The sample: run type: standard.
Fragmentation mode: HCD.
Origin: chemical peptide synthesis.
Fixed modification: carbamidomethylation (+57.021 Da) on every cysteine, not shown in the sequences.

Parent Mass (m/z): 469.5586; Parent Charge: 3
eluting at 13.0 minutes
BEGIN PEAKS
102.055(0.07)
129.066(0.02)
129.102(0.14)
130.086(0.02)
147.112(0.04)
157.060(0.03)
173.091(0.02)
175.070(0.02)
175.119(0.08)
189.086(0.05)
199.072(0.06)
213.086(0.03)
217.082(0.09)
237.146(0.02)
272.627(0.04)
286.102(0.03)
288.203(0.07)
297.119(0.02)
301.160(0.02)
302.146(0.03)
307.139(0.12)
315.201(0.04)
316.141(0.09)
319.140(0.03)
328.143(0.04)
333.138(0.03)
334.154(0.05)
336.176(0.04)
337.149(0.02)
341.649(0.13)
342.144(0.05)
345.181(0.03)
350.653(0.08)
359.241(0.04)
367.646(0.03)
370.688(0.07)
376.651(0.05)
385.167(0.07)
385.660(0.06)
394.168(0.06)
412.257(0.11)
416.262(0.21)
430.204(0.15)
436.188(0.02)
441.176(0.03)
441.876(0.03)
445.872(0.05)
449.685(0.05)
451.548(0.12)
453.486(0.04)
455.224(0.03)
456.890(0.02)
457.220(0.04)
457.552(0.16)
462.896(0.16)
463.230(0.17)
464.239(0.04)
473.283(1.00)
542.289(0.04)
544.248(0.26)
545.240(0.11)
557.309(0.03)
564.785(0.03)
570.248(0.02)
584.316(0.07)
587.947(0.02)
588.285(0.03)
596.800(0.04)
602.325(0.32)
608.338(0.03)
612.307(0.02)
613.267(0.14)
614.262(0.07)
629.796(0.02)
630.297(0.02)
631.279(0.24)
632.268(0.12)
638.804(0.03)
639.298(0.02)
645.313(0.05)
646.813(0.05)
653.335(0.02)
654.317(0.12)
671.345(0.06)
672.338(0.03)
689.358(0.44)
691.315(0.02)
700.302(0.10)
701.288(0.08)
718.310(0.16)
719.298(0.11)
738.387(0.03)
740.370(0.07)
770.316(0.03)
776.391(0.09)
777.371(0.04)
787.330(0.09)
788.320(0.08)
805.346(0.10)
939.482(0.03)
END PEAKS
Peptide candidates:
- RGSENSSSEGGALR [0.99]
Elemental formula: C53H91N21O24
Monoisotopic mass: 1405.6546 Da
Mass error: -0.4 ppm
Explained intensity: 60%
Backbone bonds with an ion: 11 of 13
Observed mass: 1405.654 Da
Residues whose order the peaks leave open: R1-S3
Identified fragments: imm E 102.055 | int. GA 129.066 | int. SS-H2O 157.060 | int. SS 175.070 | y1 175.119 | int. SE-CO 189.086 | int. SE-H2O 199.072 | int. SE 217.082 | y5^2 237.146 | b5^2 272.627 | y2 288.203 | b3 301.160 | b6-H2O^2 307.139 | b6^2 316.141 | y7-H2O^2 336.176 | y7^2 345.181 | b7-H2O^2 350.653 | y3 359.241 | b8-H2O^2 394.168 | y4 416.262 | b4 430.204 | y5 473.283 | b5 544.248 | y11-NH3^2 545.240 | y6-H2O 584.316 | y6 602.325 | b6-H2O 613.267 | b6 631.279 | y7-H2O 671.345 | y7-NH3 672.338 | y7 689.358 | b7-H2O 700.302 | b7-NH3 701.288 | b7 718.310 | y8 776.391 | b8-H2O 787.330 | b8-NH3 788.320 | b8 805.346